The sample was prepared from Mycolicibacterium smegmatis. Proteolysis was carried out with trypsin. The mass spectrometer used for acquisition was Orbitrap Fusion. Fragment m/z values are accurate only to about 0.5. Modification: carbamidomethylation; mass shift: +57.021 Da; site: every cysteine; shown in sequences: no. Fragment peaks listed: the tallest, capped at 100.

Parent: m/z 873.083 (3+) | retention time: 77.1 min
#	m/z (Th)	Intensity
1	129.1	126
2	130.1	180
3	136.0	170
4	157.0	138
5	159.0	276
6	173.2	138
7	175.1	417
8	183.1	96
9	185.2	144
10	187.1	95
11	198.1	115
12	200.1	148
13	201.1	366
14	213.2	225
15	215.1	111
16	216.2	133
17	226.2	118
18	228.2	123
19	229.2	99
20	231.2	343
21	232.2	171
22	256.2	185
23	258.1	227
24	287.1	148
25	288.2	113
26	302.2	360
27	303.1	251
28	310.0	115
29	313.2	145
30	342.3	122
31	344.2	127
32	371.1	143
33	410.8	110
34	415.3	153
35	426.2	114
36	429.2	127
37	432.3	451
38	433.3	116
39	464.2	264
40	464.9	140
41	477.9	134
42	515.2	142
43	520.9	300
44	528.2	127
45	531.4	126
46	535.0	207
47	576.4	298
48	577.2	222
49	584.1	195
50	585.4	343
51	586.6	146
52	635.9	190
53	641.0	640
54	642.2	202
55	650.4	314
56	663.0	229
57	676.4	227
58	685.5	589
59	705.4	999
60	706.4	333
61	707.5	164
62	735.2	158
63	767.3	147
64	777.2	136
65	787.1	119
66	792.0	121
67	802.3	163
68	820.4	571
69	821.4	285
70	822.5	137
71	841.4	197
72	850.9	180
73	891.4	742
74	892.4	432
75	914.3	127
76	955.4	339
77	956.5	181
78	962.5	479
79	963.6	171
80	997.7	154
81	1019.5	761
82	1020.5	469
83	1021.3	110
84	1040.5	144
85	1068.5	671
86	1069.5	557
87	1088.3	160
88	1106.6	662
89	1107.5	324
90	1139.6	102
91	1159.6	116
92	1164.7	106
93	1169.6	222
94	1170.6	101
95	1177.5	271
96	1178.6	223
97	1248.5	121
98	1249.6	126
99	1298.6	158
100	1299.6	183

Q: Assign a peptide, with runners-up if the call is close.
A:
  AEEQIRDLITEAAASGAADGTDEQR (0.99)

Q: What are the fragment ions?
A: y1 = 175.1; y3 = 432.3; y6 = 705.4; y7 = 820.4; y7++ = 410.8; y8 = 891.4; y9 = 962.5; y10 = 1019.5; y11 = 1106.6; y12 = 1177.5; y13 = 1248.5; b2 = 201.1; b8 = 955.4; b9 = 1068.5; b9++ = 535.0; b10 = 1169.6; b10++ = 585.4; b12++ = 685.5; y7-H2O = 802.3; b2-H2O = 183.1; a2 = 173.2; a3 = 302.2; y3 isotope = 433.3; y6 isotope = 706.4; y7 isotope = 821.4; y8 isotope = 892.4; b8 isotope = 956.5; y9 isotope = 963.6; y10 isotope = 1020.5; b9 isotope = 1069.5; y11 isotope = 1107.5; b10 isotope = 1170.6; y12 isotope = 1178.6

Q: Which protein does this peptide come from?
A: PgPepO oligopeptidase Metallo peptidase MEROPS family M13 (MSMEI_0227, I7FCS2), residues 64 to 88.